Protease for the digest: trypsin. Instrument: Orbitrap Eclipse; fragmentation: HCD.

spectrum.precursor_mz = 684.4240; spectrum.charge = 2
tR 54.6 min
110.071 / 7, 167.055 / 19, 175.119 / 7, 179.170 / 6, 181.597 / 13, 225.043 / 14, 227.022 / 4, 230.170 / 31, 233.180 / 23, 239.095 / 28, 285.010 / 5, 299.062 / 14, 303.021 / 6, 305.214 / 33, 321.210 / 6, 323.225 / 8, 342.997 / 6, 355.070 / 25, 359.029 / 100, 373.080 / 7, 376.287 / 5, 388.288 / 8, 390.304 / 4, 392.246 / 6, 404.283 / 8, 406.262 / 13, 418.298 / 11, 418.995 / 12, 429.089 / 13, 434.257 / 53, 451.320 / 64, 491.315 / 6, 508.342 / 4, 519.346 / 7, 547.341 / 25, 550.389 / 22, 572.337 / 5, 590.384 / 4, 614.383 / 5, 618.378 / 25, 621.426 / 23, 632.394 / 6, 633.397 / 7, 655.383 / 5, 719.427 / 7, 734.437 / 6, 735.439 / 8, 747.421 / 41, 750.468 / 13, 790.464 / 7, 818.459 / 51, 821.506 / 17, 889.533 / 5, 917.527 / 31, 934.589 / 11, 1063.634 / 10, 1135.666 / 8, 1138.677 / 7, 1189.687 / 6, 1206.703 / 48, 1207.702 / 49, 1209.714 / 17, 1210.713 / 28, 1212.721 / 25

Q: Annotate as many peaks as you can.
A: 451.320 = y1, 434.257 = b1, 818.459 = b5, 747.421 = b4, 305.214 = whole tag, 917.527 = b6, 547.341 = b2, 618.378 = b3, 621.426 = y3, 550.389 = y2, 821.506 = y5, 750.468 = y4, 406.262 = a1, 934.589 = y6, 519.346 = a2, 719.427 = a4, 790.464 = a5, 889.533 = a6, 590.384 = a3

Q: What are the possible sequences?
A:
* [+304.2071]-ELAEAVK[+304.2071] (firm)

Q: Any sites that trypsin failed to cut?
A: Missed cleavages: none.

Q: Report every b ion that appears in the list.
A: b1, b2, b3, b4, b5 and b6.